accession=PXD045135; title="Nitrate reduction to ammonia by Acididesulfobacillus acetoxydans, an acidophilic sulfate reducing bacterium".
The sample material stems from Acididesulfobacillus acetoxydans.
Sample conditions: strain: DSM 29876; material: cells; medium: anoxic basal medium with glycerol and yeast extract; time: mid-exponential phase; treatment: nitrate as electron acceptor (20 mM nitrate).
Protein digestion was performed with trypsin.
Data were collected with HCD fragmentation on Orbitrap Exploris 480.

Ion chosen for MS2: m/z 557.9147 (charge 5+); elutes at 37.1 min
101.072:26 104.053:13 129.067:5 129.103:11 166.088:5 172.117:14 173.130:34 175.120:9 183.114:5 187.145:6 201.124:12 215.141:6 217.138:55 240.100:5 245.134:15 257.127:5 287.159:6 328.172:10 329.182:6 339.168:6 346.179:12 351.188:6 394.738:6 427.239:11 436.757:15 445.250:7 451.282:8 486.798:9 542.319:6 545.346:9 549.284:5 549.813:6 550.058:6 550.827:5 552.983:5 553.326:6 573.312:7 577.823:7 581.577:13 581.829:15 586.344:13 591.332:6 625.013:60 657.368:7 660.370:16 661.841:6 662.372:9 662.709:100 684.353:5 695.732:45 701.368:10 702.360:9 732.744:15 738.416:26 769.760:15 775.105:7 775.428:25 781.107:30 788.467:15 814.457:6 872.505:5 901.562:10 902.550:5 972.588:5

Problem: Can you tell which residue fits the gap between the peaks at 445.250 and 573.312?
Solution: With a residue mass of 128.059, glutamine (Q) matches the gap of 128.062.

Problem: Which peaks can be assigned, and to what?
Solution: 101.072 -> immonium Q | 104.053 -> immonium M | 173.130 -> internal TV-CO | 175.120 -> y(1) | 183.114 -> internal TV-H2O | 187.145 -> internal IT-CO | 201.124 -> internal TV | 215.141 -> internal IT | 217.138 -> a(2) | 245.134 -> b(2) | 257.127 -> internal QQ | 328.172 -> b(3)-H2O | 329.182 -> internal TVQ | 346.179 -> b(3) | 394.738 -> y(6)++ | 427.239 -> b(4)-H2O | 445.250 -> b(4) | 451.282 -> y(7)++ | 486.798 -> y(8)++ | 542.319 -> y(9)-NH3++ | 545.346 -> y(4) | 550.827 -> y(9)++ | 552.983 -> y(14)+++ | 573.312 -> b(5) | 586.344 -> y(10)++ | 591.332 -> y(15)+++ | 625.013 -> y(16)+++ | 660.370 -> y(5) | 662.709 -> y(17)+++ | 684.353 -> b(6)-NH3 | 695.732 -> y(18)+++ | 701.368 -> b(6) | 738.416 -> y(19)+++ | 781.107 -> y(20)+++ | 788.467 -> y(6) | 901.562 -> y(7) | 972.588 -> y(8)

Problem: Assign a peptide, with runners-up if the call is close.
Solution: MITVQQVITDRDTLAQALKDKIER
Confidence in the match: confident
Close rivals: -

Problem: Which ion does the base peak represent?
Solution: The ion at m/z 662.709 is y(17)+++, corresponding to the last 17 residues (ITDRDTLAQALKDKIER), charge 3+.